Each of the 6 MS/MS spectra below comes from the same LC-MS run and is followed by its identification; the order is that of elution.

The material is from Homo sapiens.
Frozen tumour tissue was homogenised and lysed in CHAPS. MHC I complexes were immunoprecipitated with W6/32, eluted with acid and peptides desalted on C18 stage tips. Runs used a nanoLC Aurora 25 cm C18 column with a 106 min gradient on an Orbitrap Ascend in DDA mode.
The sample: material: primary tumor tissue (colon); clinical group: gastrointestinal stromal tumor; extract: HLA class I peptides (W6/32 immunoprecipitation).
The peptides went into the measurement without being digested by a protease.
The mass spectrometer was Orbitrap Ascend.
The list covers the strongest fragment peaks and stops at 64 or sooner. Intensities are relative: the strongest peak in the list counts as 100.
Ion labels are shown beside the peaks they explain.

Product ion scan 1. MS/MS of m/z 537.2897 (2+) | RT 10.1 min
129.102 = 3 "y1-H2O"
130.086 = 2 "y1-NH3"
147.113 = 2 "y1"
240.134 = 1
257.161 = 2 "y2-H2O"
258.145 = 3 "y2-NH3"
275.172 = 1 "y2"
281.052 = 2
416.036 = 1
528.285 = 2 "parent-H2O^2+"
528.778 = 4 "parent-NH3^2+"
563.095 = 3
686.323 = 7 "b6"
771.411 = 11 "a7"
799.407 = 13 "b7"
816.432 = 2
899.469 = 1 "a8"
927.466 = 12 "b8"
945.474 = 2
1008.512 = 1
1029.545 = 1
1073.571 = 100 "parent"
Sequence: ATNRENIQK, 0.90
PTMs: none
Cleavages seen: 3 of 8
Organism: Homo sapiens

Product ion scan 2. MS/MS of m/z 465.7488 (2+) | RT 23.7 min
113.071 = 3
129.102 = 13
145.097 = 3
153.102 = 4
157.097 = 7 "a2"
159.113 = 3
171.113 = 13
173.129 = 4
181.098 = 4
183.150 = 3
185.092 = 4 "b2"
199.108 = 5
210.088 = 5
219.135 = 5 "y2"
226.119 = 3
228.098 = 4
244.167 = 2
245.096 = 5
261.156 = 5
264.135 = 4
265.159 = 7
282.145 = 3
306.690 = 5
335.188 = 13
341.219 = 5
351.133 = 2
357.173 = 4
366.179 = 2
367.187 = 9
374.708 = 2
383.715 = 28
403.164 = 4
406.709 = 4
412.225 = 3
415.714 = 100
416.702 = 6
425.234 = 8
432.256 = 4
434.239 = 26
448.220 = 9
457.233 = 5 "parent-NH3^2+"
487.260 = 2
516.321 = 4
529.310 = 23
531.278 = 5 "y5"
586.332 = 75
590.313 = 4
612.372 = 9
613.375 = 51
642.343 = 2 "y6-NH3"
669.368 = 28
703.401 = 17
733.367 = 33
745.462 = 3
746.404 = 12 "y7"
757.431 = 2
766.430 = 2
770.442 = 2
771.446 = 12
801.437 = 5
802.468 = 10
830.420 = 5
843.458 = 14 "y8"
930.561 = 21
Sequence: SPSKPQSSL, 0.85
PTMs: none
Cleavages seen: 4 of 8
Organism: Homo sapiens
Probably mixed in: TPM[Oxidation]GPGRTV (2+), giving 199.108 b2 | 403.164 b4 | 432.256 y4 | 529.310 y5 | 586.332 y6 | 733.367 y7 | 830.420 y8

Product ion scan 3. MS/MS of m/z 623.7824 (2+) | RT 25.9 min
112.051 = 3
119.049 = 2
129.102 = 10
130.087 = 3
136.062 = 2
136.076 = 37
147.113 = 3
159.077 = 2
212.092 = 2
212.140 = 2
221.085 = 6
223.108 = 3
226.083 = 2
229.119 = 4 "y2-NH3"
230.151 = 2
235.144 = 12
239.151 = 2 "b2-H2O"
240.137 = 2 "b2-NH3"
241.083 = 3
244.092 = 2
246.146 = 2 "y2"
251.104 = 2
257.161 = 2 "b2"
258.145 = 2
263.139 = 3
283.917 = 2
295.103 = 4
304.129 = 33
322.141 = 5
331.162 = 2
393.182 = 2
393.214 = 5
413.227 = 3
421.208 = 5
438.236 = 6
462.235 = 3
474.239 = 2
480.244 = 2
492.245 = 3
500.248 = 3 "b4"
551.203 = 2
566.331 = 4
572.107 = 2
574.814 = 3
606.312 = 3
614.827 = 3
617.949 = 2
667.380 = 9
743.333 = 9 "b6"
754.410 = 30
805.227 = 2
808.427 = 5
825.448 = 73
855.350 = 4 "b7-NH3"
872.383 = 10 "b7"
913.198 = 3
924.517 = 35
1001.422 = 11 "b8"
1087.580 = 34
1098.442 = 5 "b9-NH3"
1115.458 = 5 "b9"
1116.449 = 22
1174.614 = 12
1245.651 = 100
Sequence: KQNENEEENL, 0.90
PTMs: none
Cleavages seen: 6 of 9
Organism: Homo sapiens
Probably mixed in: ASYVASTKYQK (2+), giving 147.113 y1 | 159.077 b2 | 322.141 b3 | 421.208 b4 | 438.236 y3 | 492.245 b5 | 566.331 y4 | 667.380 y5 | 754.410 y6 | 808.427 b8 | 825.448 y7 | 924.517 y8 | 1087.580 y9 | 1174.614 y10

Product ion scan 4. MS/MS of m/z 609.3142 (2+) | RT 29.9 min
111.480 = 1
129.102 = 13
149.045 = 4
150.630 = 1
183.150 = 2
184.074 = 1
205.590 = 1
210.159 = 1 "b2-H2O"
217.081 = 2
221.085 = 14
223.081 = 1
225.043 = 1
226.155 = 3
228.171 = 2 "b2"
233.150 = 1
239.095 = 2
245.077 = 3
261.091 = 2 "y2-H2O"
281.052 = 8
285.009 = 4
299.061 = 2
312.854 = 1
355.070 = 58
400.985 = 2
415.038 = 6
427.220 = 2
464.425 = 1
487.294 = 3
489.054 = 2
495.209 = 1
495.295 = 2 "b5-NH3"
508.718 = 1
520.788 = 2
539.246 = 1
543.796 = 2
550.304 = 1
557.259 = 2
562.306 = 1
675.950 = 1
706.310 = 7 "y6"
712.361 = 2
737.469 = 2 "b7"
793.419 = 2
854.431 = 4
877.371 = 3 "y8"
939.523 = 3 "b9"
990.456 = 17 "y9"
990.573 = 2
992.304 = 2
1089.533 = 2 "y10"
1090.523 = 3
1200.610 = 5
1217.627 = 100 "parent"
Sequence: KVLGNPKSDEM, 0.90
PTMs: none
Cleavages seen: 6 of 10
Organism: Homo sapiens

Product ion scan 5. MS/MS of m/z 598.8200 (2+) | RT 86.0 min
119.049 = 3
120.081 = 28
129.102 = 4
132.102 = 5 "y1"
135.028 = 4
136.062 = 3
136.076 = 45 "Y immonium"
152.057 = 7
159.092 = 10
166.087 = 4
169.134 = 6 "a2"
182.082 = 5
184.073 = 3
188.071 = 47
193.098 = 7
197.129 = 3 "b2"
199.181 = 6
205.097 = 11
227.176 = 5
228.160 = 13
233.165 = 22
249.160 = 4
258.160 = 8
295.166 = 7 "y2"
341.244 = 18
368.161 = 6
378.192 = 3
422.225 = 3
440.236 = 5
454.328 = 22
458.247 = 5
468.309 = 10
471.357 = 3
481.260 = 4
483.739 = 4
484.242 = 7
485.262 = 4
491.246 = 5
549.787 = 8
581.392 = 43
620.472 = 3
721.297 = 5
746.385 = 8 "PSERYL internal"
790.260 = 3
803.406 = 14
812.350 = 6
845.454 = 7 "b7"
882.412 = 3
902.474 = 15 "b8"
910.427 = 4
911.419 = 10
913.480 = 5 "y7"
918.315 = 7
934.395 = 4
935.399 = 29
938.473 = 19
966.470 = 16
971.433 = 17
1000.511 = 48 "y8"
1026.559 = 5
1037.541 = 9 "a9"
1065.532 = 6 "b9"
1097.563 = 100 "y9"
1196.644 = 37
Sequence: VPSERYLGYL, 0.99
PTMs: none
Cleavages seen: 6 of 9
Organism: Bos taurus

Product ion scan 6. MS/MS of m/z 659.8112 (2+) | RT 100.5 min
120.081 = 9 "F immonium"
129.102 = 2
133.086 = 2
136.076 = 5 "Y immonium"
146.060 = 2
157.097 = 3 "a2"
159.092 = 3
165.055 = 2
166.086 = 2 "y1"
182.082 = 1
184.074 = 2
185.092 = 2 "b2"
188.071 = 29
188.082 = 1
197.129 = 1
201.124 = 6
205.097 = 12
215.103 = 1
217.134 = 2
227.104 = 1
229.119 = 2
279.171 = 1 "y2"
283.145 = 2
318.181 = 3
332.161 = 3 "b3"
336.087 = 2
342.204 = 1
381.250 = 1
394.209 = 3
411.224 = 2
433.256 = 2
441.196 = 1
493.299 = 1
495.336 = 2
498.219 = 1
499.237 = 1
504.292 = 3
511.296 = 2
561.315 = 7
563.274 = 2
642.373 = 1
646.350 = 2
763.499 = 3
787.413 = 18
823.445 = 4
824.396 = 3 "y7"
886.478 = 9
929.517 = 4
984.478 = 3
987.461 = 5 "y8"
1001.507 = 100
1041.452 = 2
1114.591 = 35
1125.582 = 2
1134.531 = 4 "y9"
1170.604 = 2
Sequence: SPFYGDKMNLF, 0.90
PTMs: none
Cleavages seen: 5 of 10
Organism: Homo sapiens
Probably mixed in: RLYAGPEVDIW (2+), giving 205.097 y1 | 318.181 y2 | 433.256 b3 | 504.292 b4 | 561.315 b5 | 787.413 b7 | 886.478 b8 | 1001.507 b9 | 1114.591 b10